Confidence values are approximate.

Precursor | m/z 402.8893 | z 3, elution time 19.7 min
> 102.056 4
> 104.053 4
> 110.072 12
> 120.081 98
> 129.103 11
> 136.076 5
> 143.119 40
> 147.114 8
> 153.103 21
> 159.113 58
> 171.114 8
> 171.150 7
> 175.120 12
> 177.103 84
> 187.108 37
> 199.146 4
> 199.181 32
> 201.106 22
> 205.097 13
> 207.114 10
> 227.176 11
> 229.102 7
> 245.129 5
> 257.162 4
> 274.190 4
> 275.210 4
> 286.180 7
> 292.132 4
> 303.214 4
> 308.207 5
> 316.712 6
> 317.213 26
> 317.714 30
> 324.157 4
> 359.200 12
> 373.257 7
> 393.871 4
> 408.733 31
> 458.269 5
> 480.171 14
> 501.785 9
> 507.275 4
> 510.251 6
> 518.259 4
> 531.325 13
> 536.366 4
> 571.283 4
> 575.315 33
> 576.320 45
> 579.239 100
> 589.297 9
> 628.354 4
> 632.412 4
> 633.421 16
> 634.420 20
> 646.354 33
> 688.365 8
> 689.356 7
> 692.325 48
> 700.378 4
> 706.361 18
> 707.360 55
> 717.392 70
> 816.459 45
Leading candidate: GFSVVAN(deam)EVRK
Assignment confidence: confident
Calculated mass: 1205.6404 Da
Explained intensity: 39%
Cleavages seen: 9 of 10
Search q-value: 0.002
Measured neutral mass: 1205.646 Da
Ion assignments:
m/z 120.081: Imm-F
m/z 177.103: a2
m/z 717.392: y6
m/z 816.459: y7
m/z 646.354: y5
m/z 575.315: y10++
m/z 408.733: y7++
m/z 531.325: y4
m/z 205.097: b2
m/z 359.200: y6++
m/z 129.103: y1-H2O
m/z 501.785: y9++
m/z 147.114: y1
m/z 458.269: y8++
m/z 102.056: Imm-E
m/z 257.162: y4-H2O++
m/z 292.132: b3
m/z 303.214: y2

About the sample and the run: The specimen is from Desulfofundulus sp. TPOSR. Sample details: strain: TPOSR (DSM 110707); genome: GCF_011393055.1; material: cells; treatment: lactate (20 mM) as electron donor; time: mid-exponential phase. Enzymatic digestion was performed using trypsin. Spectra from Orbitrap Exploris 480, fragmentation method HCD.